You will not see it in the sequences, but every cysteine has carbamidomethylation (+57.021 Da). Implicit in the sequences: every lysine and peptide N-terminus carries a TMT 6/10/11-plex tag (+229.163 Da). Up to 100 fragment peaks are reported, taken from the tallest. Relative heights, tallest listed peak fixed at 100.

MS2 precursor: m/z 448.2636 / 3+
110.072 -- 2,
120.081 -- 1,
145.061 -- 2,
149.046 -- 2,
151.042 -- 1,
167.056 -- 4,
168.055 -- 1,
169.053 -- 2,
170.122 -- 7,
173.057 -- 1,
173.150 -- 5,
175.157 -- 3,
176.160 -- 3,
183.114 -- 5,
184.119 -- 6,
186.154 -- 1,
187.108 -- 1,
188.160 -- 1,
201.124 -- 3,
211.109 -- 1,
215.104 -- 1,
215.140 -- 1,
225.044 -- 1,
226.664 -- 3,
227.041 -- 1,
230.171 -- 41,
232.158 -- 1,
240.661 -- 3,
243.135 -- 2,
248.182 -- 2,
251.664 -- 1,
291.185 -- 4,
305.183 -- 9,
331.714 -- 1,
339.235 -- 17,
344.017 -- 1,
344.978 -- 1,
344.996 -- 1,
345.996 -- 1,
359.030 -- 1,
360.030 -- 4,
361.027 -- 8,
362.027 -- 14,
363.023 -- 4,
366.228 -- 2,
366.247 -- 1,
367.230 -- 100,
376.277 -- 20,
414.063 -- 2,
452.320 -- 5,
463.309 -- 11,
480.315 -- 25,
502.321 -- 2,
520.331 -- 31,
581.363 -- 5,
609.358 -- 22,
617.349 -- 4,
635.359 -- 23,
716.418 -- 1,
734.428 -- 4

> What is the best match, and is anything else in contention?
HIEVN[+0.9840]GSK, almost certain

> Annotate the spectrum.
* 376.277 = y1
* 463.309 = y2
* 232.158 = y2^2
* 520.331 = y3
* 635.359 = y4
* 734.428 = y5
* 367.230 = b1
* 184.119 = b1^2
* 480.315 = b2
* 240.661 = b2^2
* 609.358 = b3
* 305.183 = b3^2
* 502.321 = y3-H2O
* 251.664 = y3-H2O^2
* 617.349 = y4-H2O
* 716.418 = y5-H2O
* 339.235 = a1
* 452.320 = a2
* 581.363 = a3
* 145.061 = internal GS
* 173.057 = internal N[+0.9840]G
* 187.108 = internal VN[+0.9840]-CO
* 215.104 = internal VN[+0.9840]
* 215.140 = internal IE-CO
* 243.135 = internal IE
* 110.072 = imm(H)
* 230.171 = whole tag

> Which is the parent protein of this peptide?
Fibroblast growth factor receptor 1 (Fgfr1, P16092), residues 292 to 299.

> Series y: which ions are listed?
y1, y2, y3, y4 and y5.